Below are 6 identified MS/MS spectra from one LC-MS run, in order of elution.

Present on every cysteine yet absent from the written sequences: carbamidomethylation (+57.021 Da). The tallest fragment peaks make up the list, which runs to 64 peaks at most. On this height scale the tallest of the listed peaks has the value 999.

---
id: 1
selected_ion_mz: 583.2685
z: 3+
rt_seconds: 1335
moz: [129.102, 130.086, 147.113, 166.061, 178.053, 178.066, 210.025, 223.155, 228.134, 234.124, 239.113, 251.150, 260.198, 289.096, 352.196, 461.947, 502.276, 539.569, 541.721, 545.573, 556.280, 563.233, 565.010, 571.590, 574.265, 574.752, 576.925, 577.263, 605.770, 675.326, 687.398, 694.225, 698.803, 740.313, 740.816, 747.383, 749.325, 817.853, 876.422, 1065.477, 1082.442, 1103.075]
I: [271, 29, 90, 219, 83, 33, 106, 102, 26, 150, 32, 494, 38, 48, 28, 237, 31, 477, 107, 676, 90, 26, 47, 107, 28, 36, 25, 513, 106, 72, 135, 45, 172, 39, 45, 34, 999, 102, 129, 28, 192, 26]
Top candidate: IHTGEKPFACNECGK - fairly high, 90%
Calculated mass: 1746.7818 Da; Intensity explained: 64%
Interpreted peaks: y1+ (147.113), y9+ (1082.442), y9++ (541.721), y10++ (605.770), y12++ (698.803), y13++ (749.325), y14++ (817.853), y14+++ (545.573), b2+ (251.150), b3+ (352.196), y1-H2O+ (129.102), y1-NH3+ (130.086), y13-H2O++ (740.313), y13-NH3++ (740.816), a2+ (223.155), prec-H2O+++ (577.263), internal HT (239.113)

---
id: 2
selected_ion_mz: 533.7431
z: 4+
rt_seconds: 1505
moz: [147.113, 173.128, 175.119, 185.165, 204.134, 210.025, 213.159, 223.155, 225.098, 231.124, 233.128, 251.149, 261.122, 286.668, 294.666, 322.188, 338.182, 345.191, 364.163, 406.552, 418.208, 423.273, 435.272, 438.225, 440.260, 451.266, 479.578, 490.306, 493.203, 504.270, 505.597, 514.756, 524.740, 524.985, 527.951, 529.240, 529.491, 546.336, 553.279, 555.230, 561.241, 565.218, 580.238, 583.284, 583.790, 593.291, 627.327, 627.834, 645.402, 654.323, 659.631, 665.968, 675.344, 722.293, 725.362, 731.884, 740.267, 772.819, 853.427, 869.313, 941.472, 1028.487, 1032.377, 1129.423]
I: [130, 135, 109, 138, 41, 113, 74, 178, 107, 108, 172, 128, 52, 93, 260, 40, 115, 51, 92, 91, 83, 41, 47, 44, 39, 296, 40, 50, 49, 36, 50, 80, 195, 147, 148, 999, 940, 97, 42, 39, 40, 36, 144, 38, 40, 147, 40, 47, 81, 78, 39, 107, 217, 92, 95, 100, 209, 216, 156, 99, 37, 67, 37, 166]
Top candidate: HSIIHTGEKPYECSECGK - high, 99%
Calculated mass: 2130.9463 Da; Intensity explained: 59%
Interpreted peaks: y1+ (147.113), y2+ (204.134), y3+ (364.163), y4+ (493.203), y5+ (580.238), y6+ (740.267), y7+ (869.313), y8+ (1032.377), y9+ (1129.423), y9++ (565.218), y12++ (722.293), y13++ (772.819), y14+++ (561.241), b2+ (225.098), b3+ (338.182), b4+ (451.266), b5++ (294.666), b6++ (345.191), b8++ (438.225), a4+ (423.273), prec-H2O++++ (529.240), prec-NH3++++ (529.491), internal IH-CO (223.155), internal PY-CO (233.128), internal IH (251.149), internal PY (261.122)

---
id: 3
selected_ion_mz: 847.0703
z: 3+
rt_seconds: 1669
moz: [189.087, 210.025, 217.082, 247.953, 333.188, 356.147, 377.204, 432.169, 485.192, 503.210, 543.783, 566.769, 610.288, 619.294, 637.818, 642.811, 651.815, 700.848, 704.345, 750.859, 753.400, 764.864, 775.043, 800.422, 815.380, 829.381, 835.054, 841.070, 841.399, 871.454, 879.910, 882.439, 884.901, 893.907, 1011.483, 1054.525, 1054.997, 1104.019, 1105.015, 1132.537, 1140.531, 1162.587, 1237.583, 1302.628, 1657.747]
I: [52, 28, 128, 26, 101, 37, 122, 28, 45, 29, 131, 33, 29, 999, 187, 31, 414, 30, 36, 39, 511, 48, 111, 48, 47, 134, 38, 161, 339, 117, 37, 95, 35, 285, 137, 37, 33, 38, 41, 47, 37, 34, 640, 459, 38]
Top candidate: SESQASRKEEGLPEEEPSHVTGR - fairly high, 90%
Calculated mass: 2538.1946 Da; Intensity explained: 86%
Interpreted peaks: y3+ (333.188), y7+ (753.400), y7++ (377.204), y8+ (882.439), y9+ (1011.483), y10+ (1140.531), y11+ (1237.583), y11++ (619.294), y13++ (704.345), y19++ (1054.525), y21+++ (775.043), b2+ (217.082), b4+ (432.169), b5+ (503.210), b10+ (1132.537), b10++ (566.769), b12+ (1302.628), b12++ (651.815), b14++ (764.864), b15+ (1657.747), b15++ (829.381), b16++ (893.907), b20++ (1104.019), y11-H2O++ (610.288), b5-H2O+ (485.192), b12-H2O++ (642.811), b16-H2O++ (884.901), a2+ (189.087), prec-H2O+++ (841.070), prec-NH3+++ (841.399), internal PEE (356.147)

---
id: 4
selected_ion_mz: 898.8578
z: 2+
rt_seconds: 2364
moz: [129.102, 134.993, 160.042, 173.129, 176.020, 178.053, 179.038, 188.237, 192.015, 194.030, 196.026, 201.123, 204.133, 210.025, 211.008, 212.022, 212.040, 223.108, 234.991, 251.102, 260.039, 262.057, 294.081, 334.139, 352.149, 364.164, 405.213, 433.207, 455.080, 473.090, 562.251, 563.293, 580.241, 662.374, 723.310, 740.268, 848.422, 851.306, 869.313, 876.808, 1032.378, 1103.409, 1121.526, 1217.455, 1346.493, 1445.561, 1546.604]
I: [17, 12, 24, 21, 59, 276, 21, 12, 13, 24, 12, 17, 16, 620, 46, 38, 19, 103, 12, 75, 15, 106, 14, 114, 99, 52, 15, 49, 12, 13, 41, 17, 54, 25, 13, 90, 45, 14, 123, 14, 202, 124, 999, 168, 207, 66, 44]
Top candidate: SYTVENAYECSECGK - high, 99%
Calculated mass: 1795.7029 Da; Intensity explained: 36%
Interpreted peaks: y2+ (204.133), y3+ (364.164), y5+ (580.241), y6+ (740.268), y7+ (869.313), y8+ (1032.378), y9+ (1103.409), y11+ (1346.493), y12+ (1445.561), y13+ (1546.604), b2+ (251.102), b3+ (352.149), y1-H2O+ (129.102), y7-H2O+ (851.306), b3-H2O+ (334.139), b4-H2O+ (433.207), b5-H2O+ (562.251), a2+ (223.108)

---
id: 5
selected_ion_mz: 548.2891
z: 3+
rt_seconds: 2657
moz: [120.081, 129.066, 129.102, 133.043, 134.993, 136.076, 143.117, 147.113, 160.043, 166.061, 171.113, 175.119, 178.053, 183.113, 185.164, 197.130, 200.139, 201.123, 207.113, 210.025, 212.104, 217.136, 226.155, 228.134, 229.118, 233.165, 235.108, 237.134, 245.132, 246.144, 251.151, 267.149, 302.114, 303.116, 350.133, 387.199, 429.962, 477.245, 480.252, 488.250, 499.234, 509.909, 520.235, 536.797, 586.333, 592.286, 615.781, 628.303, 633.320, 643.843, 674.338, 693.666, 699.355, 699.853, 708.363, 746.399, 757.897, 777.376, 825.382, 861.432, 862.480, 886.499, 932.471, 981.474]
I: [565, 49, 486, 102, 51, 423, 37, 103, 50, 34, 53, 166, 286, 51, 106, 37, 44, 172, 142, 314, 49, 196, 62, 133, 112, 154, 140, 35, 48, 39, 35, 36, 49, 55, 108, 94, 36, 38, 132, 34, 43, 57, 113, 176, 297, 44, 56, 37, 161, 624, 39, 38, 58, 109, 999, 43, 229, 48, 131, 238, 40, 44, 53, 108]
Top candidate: GAVEDVISRNEIQGR - fairly high, 95%
Calculated mass: 1641.8434 Da; Intensity explained: 36%
Interpreted peaks: y1+ (175.119), y8++ (480.252), y9++ (536.797), y10++ (586.333), y11++ (643.843), y12++ (708.363), y13++ (757.897), b2+ (129.066), b3+ (228.134), y12-NH3++ (699.853), b12-H2O++ (633.320), a3+ (200.139)

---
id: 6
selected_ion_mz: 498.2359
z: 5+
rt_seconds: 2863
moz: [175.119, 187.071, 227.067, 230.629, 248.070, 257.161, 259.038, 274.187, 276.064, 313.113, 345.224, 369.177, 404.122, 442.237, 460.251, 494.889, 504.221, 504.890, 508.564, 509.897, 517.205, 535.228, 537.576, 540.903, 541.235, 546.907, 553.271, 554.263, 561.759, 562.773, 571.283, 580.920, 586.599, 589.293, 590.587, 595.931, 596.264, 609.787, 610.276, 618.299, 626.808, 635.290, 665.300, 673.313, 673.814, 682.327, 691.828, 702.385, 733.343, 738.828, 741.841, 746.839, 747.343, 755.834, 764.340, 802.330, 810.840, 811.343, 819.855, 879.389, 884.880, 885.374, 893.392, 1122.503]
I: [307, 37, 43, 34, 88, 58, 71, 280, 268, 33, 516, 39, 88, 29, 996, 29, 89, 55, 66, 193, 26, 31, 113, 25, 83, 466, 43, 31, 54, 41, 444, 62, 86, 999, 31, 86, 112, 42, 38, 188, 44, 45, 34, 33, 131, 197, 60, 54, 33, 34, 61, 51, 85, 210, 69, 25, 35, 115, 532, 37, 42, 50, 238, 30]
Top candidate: DCQLNAHKDHQYQFLEDAVR - high, 99%
Calculated mass: 2486.1397 Da; Intensity explained: 72%
Interpreted peaks: y1+ (175.119), y2+ (274.187), y3+ (345.224), y4+ (460.251), y4++ (230.629), y5+ (589.293), y6+ (702.385), b2+ (276.064), b3+ (404.122), b4+ (517.205), b12++ (755.834), b12+++ (504.221), b13++ (819.855), b13+++ (546.907), b14++ (893.392), b14+++ (595.931), y2-NH3+ (257.161), y4-H2O+ (442.237), y5-H2O+ (571.283), b13-NH3++ (811.343), b14-NH3++ (884.880), a2+ (248.070), internal DA (187.071), b14+++ M+1 (596.264), b14-NH3++ M+1 (885.374)

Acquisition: Species of origin: Homo sapiens. The sample: strain: HEK293T; material: cells; genotype: FLAG-KAP1 overexpression. Digestion was done with trypsin. Fragmentation was carried out by HCD, with Q Exactive as the instrument.